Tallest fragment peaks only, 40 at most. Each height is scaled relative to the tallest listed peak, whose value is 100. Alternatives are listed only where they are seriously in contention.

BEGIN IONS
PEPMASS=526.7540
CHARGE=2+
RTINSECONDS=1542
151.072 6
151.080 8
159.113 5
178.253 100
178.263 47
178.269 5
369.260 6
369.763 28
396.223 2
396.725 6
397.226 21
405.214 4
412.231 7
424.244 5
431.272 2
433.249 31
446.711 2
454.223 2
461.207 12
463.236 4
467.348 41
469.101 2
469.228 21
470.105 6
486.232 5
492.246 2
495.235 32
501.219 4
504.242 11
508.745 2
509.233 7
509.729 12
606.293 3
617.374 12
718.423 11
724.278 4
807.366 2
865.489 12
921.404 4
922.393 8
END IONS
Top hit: KEFSNSNNL
Estimated probability: 0.90
Next best: none close
Modifications: none | Elemental formula: C44H69N13O17 | Calculated mass: 1051.4934 Da | Explained intensity: 6% | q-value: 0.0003 | Source protein: Zinc finger E-box-binding homeobox 2 (ZEB2, O60315) | Measured neutral mass: 1051.493 Da
What each peak is: 405.21 is b3, 461.21 is b8^2, 492.25 is b4, 606.29 is b5, 807.37 is b7, 921.40 is b8

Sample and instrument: Taxonomy: Homo sapiens. Recorded for this sample: material: brain tumor tissue; clinical group: medulloblastoma; extract: HLA class I immunoprecipitation (W6/32). Keep in mind that nobody digested this sample with a protease before measuring it. Recorded with CID fragmentation (instrument: Orbitrap Fusion Lumos).